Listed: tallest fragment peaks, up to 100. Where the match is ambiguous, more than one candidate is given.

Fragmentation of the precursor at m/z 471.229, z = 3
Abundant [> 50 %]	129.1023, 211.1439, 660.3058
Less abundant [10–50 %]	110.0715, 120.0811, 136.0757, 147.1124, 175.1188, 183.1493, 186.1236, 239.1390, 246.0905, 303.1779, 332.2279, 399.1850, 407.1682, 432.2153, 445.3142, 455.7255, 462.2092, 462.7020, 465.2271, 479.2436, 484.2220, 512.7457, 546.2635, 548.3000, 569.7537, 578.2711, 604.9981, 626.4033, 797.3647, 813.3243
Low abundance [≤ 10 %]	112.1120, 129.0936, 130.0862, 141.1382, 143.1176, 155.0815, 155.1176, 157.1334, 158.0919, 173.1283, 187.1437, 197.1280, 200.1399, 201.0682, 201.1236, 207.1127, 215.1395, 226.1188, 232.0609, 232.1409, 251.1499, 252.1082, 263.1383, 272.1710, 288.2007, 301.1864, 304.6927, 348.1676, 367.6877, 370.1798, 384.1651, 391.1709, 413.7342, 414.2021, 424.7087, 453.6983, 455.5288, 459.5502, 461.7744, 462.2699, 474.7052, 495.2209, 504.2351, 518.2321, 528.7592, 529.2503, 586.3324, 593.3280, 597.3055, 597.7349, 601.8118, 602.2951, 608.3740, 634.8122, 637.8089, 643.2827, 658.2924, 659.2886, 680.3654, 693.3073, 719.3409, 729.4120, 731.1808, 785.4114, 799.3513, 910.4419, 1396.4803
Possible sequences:
  [Acetyl]-TLMNLHNNEAGR (0.99)
PTMs: acetylation on the N-terminus | Calculated monoisotopic mass: 1410.6674 Da | From protein: Protein Wnt-7a (WNT7A, O00755) | Organism: Homo sapiens | Measured neutral mass: 1410.665 Da
Interpreted peaks: 110.0715 H immonium | 158.0919 y1-NH3 | 175.1188 y1 | 232.1409 y2 | 239.1390 b2-H2O | 303.1779 y3 | 367.6877 b6-H2O++ | 370.1798 b3-H2O | 399.1850 y7++ | 424.7087 b7-H2O++ | 432.2153 y4 | 455.7255 y8++ | 465.2271 precursor-H2O+++ | 484.2220 b4-H2O | 504.2351 y9-NH3++ | 512.7457 y9++ | 546.2635 y5 | 569.7537 y10-NH3++ | 578.2711 y10++ | 597.3055 b5-H2O | 634.8122 y11++ | 643.2827 y6-NH3 | 660.3058 y6 | 797.3647 y7 | 910.4419 y8

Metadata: The specimen is from Homo sapiens. enzyme=trypsin. The peptide ions were fragmented by HCD.